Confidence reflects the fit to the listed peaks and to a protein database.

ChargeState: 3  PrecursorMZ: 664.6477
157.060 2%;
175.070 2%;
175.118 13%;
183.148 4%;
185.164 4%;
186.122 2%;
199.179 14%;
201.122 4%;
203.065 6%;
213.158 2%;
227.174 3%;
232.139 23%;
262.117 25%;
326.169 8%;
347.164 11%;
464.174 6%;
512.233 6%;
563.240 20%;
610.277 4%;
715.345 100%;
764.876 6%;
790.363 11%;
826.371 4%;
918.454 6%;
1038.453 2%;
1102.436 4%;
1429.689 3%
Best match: SDFNVPLDADKNITDDGR (confidence 0.99)
Modifications: none; Formula: C83H130N24O33; Precursor mass error: -1.0 ppm; Bond coverage: 10 of 17; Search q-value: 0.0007; Precursor neutral mass: 1990.921 Da; Residues whose order the peaks leave open: S1-D2, F3-N4, P6-L7, D8-D10, N12-I13, T14-D15
Assignments: 175.070 -> a2, 175.118 -> y1, 203.065 -> b2, 232.139 -> y2, 262.117 -> internal FN, 326.169 -> internal PLD, 347.164 -> y3, 464.174 -> b4, 512.233 -> internal PLDAD, 563.240 -> b5, 610.277 -> y11^2, 715.345 -> b13^2, 764.876 -> y14^2, 790.363 -> y7, 918.454 -> y8, 1429.689 -> b13

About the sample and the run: Digest: trypsin. Analysis was carried out on Q Exactive.